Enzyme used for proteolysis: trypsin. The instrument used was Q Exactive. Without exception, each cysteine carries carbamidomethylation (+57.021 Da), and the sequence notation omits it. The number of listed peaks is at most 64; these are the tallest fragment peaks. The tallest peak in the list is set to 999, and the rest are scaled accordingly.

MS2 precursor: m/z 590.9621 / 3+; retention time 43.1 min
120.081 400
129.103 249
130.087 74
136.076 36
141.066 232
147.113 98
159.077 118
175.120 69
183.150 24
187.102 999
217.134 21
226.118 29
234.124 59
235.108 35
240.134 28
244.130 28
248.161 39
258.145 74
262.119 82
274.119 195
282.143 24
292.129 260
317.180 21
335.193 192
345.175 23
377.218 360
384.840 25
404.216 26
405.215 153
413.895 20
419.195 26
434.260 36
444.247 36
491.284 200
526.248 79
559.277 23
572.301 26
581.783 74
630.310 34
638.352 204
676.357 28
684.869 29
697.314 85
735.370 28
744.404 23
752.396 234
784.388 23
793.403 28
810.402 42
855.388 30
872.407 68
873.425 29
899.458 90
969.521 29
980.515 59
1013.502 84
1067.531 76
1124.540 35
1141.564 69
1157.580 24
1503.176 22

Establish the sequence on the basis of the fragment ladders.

At charge 3+, a precursor m/z of 590.9621 gives a neutral mass of 1769.864 Da.

y ladder, read from the C-terminal end, beginning with water plus a proton (19.018):
y1 147.113: +128.095 = K
y2 248.161: +101.048 = T
y3 335.193: +87.032 = S
y4 434.260: +99.067 = V
y5 491.284: +57.024 = G
y6 638.352: +147.068 = F
y7 752.396: +114.044 = N
y8 899.458: +147.062 = F
y9 1013.502: +114.044 = N
y10 1141.564: +128.062 = Q
Whole peptide (MH+) minus the last y ion: 629.31 = an unassigned stretch

b series read N-terminus first; origin at a proton (1.007):
b? 630.310: +629.303 = an unassigned stretch
b? 872.407: +242.097 = a gap (could be N + Q, in either order)

Together the steps give <gap 629.303>QNFNFGVSTK, with each open stretch written as its mass.

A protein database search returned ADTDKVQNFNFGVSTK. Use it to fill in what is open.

Gap 629.303 -> ADTDKV (629.302)
The peptide's calculated mass is 1769.858 Da.

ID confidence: firm
Ion assignments:
120.081 Imm-F
129.103 y1-H2O
130.087 y1-NH3
147.113 y1
159.077 a2
226.118 GVS-H2O internal
244.130 GVS internal
248.161 y2
317.180 y3-H2O
335.193 y3
345.175 TDK internal
434.260 y4
444.247 TDKV internal
491.284 y5
630.310 b6
638.352 y6
676.357 y12-NH3++
684.869 y12++
735.370 y7-NH3
752.396 y7
784.388 y14-NH3++
855.388 b8-NH3
872.407 b8
899.458 y8
1013.502 y9
1124.540 y10-NH3
1141.564 y10